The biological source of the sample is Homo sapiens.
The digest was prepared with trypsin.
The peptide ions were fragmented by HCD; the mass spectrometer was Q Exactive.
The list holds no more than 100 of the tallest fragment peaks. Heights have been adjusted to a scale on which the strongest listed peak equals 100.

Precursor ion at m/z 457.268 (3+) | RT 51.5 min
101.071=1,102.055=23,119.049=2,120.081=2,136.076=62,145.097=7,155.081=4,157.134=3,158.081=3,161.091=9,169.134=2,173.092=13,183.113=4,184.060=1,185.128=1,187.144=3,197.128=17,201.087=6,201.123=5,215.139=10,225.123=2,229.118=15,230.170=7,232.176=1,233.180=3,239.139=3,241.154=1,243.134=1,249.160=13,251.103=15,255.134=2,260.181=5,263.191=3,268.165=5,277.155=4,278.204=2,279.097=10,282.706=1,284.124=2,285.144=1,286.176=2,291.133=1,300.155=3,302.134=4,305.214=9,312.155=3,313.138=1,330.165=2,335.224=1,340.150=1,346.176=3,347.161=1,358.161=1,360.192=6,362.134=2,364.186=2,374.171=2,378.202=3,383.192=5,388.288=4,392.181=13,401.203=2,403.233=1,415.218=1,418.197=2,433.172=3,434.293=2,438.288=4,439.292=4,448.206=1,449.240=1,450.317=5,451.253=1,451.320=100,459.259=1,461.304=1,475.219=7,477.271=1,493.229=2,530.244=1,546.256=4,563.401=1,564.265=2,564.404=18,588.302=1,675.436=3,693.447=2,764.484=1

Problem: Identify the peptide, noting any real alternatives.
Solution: LDYITAEIK(tmtpro) (confidence 98%)

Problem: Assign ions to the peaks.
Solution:
102.055  Imm-E
136.076  Imm-Y
145.097  internal TA-CO
155.081  internal TA-H2O
173.092  internal TA
187.144  internal IT-CO
197.128  internal IT-H2O
201.087  internal AE
201.123  a2
215.139  internal IT
225.123  internal EI-H2O
229.118  b2
243.134  internal EI
249.160  internal YI-CO
251.103  internal DY-CO
268.165  internal ITA-H2O
277.155  internal YI
279.097  internal DY
282.706  y2²⁺
284.124  internal TAE-H2O
286.176  internal ITA
302.134  internal TAE
305.214  whole tag
360.192  internal YIT-H2O
364.186  a3
374.171  b3-H2O
378.202  internal YIT
392.181  b3
415.218  internal ITAE
434.293  y1-NH3
449.240  internal YITA
451.320  y1
493.229  internal DYIT
564.404  y2
588.302  b5-H2O
675.436  y3-H2O
693.447  y3
764.484  y4

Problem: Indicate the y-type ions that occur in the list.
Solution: y1, y2, y3 and y4.

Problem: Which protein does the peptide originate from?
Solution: Prefoldin subunit 6 (PFDN6, O15212), residues 80 to 88.